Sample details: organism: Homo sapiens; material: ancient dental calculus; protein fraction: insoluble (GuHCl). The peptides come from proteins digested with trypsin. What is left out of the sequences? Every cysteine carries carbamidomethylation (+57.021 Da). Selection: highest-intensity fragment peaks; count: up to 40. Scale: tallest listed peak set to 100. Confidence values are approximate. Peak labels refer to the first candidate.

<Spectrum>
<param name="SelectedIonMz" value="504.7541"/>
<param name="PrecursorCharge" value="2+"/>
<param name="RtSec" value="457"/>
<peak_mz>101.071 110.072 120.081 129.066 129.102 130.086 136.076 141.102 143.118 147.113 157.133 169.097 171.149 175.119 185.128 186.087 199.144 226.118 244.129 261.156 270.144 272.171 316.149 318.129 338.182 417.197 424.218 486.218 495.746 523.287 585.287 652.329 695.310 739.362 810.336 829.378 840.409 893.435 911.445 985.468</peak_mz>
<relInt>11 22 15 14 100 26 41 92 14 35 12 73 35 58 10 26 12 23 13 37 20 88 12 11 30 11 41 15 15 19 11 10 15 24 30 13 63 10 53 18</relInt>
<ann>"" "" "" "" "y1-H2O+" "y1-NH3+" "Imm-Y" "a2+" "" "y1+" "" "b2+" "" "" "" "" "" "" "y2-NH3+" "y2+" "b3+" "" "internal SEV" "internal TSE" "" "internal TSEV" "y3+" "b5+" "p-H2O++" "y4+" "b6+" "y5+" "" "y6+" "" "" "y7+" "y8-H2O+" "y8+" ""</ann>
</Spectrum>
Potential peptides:
* PATSEVYNK, high
Formula: C44H69N11O16; Calculated mass: 1007.4924 Da; Precursor mass error: +1.3 ppm; Share of listed intensity explained: 62%; Neutral mass: 1007.494 Da; Order taken from the database: none